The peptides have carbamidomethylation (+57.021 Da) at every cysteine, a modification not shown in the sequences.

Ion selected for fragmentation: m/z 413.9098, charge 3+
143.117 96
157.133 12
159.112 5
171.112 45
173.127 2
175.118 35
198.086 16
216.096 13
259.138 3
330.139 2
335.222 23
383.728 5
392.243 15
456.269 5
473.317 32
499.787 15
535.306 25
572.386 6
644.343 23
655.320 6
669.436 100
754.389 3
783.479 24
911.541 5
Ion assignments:
175.118 → y1 +R
473.317 → y4 +GLK
572.386 → y5 +V
669.436 → y6 +P
335.222 → y6^2
783.479 → y7 +N
392.243 → y7^2
499.787 → y10^2 +AGS
535.306 → y11^2 +A
171.112 → b2 +AV
383.728 → y7-17^2
143.117 → a2
198.086 → int AGS-18
216.096 → int AGS
330.139 → int AGSN
Best hit: AVAAGSNPVGLKR
Estimated probability: 0.99
Modifications: none
Elemental formula: C53H94N18O16
Calculated mass: 1238.7095 Da
Bond coverage: 7 of 12
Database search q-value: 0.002
Measured neutral mass: 1238.708 Da
Stretches of unproven order: A1-V2, A4-S6, G10-K12

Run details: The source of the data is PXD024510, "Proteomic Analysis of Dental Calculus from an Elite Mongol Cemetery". Shotgun palaeoproteomics of ancient human dental calculus from Mongol-era elite individuals in permafrost burials was used to detect dietary proteins, especially milk proteins from yak, horse, cattle and sheep/goat. Calculus from 11 adult individuals was analysed, one run per individual, with no experimental groups. Sample details: organism: Homo sapiens; material: dental calculus (archaeological); extract: SP3 protein extraction, trypsin digest. Protease used: trypsin.